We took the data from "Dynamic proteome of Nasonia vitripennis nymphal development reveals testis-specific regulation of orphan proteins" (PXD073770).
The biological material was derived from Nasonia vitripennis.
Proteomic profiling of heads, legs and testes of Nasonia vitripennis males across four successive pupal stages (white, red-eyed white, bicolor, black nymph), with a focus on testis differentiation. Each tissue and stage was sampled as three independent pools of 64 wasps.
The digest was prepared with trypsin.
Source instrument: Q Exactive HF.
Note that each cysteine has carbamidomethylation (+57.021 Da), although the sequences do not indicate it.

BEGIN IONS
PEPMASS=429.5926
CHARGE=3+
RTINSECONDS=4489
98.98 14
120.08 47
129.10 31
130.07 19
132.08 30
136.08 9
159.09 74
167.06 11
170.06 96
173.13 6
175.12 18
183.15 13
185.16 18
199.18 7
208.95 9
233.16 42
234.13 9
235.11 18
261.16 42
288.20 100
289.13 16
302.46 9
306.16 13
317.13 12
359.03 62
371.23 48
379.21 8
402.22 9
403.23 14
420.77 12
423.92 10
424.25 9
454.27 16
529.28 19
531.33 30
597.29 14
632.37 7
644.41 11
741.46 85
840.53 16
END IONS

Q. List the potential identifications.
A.
- WFIVPIKDIR [0.99]

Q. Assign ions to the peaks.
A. 120.08 = Imm-F, 159.09 = Imm-W, 175.12 = y1, 233.16 = int FI-CO, 261.16 = int FI, 288.20 = y2, 306.16 = a2, 371.23 = y6++, 403.23 = y3, 420.77 = y7++, 423.92 = parent-NH3+++, 454.27 = int PIKD, 531.33 = y4, 644.41 = y5, 741.46 = y6, 840.53 = y7

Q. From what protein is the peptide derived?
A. Insulin-degrading enzyme (A0A7M7LJA6), residues 294 to 303; the same sequence is also encoded elsewhere (other genes: 1).

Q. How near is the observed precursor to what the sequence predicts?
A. With a calculated m/z of 429.5922, the error comes to +1.0 ppm.

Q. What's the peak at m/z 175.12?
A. m/z 175.12, ion y1, the last residue (R), charge 1+.

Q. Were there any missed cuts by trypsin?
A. The sequence shows 1: after K7.